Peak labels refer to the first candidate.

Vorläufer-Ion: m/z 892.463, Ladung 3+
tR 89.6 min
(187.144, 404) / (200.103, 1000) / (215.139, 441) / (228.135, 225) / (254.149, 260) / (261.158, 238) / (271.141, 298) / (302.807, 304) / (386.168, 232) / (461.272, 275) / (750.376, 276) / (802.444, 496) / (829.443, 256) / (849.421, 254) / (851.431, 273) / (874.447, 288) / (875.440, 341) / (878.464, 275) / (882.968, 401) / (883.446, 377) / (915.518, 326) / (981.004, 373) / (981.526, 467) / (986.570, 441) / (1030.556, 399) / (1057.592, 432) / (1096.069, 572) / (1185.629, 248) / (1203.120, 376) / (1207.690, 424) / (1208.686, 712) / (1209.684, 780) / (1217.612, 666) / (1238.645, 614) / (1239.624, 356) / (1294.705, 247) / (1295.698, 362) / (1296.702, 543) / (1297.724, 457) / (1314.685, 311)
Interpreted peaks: 461.27 = y4, 802.44 = y7, 915.52 = y8, 986.57 = y9, 1057.59 = y10, 1314.69 = y12, 981.00 = y17++, 1030.56 = y18++, 1096.07 = y19++, 1203.12 = y21++, 1238.65 = y22++, 200.10 = b2, 271.14 = b3, 386.17 = b4, 1296.70 = y12-H2O, 228.14 = int(LN), 261.16 = int(FL)
Candidate: AQADVMVFLEEKEQAALNQVNSIK
Reliability: secure, 99%
Also possible: none
Elemental formula: C116H191N31O39S; Calculated monoisotopic mass: 2674.3636 Da; Share of listed intensity explained: 45%; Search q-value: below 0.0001; Protein match: Tripartite motif-containing protein 16 (Trim16, Q99PP9); Protein positions: 221-244; Species: Mus musculus; Precursor neutral mass: 2674.367 Da; Residues the ladder does not order: A1-Q2, F8-K12, E13-Q14, N18-V20, N21-K24

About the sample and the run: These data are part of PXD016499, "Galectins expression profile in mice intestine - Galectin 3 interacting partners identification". Sample: Mus musculus. The proteins were cleaved with trypsin. Ion dissociation was performed by HCD.